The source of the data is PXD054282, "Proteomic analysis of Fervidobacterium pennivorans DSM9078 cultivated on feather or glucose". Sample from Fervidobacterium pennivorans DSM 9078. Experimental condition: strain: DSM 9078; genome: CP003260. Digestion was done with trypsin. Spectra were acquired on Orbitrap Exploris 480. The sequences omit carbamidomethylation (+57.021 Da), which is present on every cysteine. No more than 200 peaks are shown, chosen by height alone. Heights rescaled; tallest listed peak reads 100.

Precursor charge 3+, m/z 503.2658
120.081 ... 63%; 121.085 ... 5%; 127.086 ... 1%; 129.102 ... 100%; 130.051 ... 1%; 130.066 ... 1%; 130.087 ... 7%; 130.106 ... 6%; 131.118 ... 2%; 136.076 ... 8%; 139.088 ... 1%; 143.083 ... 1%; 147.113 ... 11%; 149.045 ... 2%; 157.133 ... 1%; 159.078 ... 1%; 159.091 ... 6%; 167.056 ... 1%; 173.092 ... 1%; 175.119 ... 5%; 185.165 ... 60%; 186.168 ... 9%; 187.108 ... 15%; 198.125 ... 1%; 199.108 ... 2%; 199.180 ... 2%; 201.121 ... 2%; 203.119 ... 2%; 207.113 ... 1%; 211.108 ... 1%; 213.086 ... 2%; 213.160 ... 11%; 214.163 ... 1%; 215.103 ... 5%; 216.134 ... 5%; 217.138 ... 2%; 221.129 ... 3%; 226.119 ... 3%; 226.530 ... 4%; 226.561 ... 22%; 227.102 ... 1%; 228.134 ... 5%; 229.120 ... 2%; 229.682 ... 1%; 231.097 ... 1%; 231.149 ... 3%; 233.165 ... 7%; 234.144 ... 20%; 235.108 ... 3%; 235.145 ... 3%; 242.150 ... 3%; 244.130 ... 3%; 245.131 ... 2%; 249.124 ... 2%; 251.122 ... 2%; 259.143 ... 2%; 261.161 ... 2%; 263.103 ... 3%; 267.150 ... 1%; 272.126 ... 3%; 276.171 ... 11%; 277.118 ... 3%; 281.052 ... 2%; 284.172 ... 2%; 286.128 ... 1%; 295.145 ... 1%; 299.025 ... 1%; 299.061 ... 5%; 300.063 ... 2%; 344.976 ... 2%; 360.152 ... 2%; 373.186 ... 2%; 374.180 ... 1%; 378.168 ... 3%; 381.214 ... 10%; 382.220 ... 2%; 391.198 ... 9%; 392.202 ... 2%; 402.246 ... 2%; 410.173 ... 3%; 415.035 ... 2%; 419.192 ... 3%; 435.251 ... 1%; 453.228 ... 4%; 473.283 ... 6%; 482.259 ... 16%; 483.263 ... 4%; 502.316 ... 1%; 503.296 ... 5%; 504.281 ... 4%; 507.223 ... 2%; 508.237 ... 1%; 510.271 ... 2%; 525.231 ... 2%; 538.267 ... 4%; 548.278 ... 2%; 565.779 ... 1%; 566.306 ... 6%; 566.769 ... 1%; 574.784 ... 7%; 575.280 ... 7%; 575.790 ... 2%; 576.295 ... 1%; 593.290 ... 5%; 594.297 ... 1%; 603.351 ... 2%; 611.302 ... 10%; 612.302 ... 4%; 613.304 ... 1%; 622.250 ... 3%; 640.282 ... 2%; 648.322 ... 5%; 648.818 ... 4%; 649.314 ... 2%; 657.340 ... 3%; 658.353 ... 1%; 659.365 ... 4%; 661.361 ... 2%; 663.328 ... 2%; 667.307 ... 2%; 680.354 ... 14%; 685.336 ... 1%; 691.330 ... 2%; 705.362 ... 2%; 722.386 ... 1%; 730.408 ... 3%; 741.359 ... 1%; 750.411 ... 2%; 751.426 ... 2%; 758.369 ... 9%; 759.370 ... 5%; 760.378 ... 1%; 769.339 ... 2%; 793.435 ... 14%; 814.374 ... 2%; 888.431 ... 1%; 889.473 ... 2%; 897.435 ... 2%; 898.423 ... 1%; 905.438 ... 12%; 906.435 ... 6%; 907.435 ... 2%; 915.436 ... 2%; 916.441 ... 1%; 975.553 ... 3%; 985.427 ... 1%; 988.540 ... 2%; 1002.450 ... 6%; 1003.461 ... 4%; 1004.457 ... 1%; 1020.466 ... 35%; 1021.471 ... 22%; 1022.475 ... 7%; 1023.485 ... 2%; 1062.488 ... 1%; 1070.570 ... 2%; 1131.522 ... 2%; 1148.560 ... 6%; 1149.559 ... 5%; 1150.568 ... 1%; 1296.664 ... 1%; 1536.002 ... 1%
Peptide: VIFKDFFETFSK (very strong, 99%)
Chemical formula: C75H106N14O19 | Theoretical neutral mass: 1506.7759 Da | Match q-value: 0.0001 | Species: Fervidobacterium pennivorans
Assigned peaks: 147.113 [y(1)] | 234.144 [y(2)] | 381.214 [y(3)] | 482.259 [y(4)] | 611.302 [y(5)] | 758.369 [y(6)] | 905.438 [y(7)] | 453.228 [y(7)++] | 1020.466 [y(8)] | 1148.560 [y(9)] | 574.784 [y(9)++] | 648.322 [y(10)++] | 213.160 [b(2)] | 603.351 [b(5)] | 750.411 [b(6)] | 129.102 [y(1)-H2O] | 130.087 [y(1)-NH3] | 216.134 [y(2)-H2O] | 593.290 [y(5)-H2O] | 1002.450 [y(8)-H2O] | 1131.522 [y(9)-NH3] | 565.779 [y(9)-H2O++] | 185.165 [a(2)] | 207.113 [internal-FS-CO] | 213.086 [internal-ET-H2O] | 221.129 [internal-TF-CO] | 231.097 [internal-ET] | 233.165 [internal-IF-CO] | 235.108 [internal-FS] | 244.130 [internal-KD] | 249.124 [internal-TF] | 261.161 [internal-IF] | 263.103 [internal-DF] | 267.150 [internal-FF-CO] | 276.171 [internal-FK] | 277.118 [internal-FE] | 295.145 [internal-FF] | 378.168 [internal-FET] | 391.198 [internal-FKD] | 410.173 [internal-DFF] | 504.281 [internal-IFKD] | 525.231 [internal-FFET] | 538.267 [internal-FKDF] | 120.081 [immonium F] | 121.085 [immonium F isotope] | 186.168 [a(2) isotope] | 214.163 [b(2) isotope] | 235.145 [y(2) isotope] | 382.220 [y(3) isotope] | 392.202 [internal-FKD isotope] | 483.263 [y(4) isotope] | 575.280 [y(9)++ isotope] | 594.297 [y(5)-H2O isotope] | 612.302 [y(5) isotope] | 613.304 [y(5) 2nd isotope] | 648.818 [y(10)++ isotope] | 649.314 [y(10)++ 2nd isotope] | 759.370 [y(6) isotope] | 760.378 [y(6) 2nd isotope] | 906.435 [y(7) isotope] | 907.435 [y(7) 2nd isotope] | 1003.461 [y(8)-H2O isotope] | 1004.457 [y(8)-H2O 2nd isotope] | 1021.471 [y(8) isotope] | 1022.475 [y(8) 2nd isotope] | 1023.485 [y(8) 3rd isotope] | 1149.559 [y(9) isotope] | 1150.568 [y(9) 2nd isotope]